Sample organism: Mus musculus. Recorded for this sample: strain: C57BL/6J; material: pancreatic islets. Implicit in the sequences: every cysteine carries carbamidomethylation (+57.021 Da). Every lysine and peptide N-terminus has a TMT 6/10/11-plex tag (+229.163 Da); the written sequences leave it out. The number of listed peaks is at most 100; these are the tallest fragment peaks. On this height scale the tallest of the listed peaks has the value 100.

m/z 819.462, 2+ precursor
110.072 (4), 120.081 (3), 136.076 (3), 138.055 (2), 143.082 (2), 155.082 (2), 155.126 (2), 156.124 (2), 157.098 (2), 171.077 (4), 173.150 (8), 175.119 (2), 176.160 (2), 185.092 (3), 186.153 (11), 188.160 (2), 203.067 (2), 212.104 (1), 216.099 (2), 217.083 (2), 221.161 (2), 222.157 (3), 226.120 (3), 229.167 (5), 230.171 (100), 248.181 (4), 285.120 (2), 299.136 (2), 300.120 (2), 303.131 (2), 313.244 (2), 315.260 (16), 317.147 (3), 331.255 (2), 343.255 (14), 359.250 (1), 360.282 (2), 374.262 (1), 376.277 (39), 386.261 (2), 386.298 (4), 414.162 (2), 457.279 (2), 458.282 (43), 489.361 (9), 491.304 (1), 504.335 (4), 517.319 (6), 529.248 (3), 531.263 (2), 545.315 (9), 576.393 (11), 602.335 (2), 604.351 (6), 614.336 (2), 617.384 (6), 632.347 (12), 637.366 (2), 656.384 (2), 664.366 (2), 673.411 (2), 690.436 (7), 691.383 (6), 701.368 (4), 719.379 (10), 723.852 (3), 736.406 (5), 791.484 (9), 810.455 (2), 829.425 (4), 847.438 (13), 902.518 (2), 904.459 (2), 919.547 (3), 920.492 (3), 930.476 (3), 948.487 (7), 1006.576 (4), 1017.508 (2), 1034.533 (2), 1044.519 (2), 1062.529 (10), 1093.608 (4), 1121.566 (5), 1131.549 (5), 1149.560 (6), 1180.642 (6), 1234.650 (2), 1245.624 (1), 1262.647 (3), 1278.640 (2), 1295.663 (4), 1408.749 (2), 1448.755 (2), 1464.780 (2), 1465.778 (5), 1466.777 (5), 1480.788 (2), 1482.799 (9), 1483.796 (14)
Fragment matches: 376.277: y1; 489.361: y2; 1006.576: y7; 1295.663: y9; 343.255: b1; 1034.533: b7; 1149.560: b8; 1262.647: b9; 359.250: y1-NH3; 673.411: y4-H2O; 1278.640: y9-NH3; 1131.549: b8-H2O; 315.260: a1; 1121.566: a8; 1234.650: a9; 810.455: prec-H2O++; 230.171: intact tag
Candidate sequences:
* LCETLTSDIK [confident, 99%]
PTMs: only the fixed ones; Formula: C65[13C]8H126N14[15N]2O23S; Calculated mass: 1636.9112 Da; Intensity explained: 38%; Backbone bonds with an ion: 5 of 9; Observed mass: 1636.909 Da; Stretches of unproven order: C2-E3, T4-S7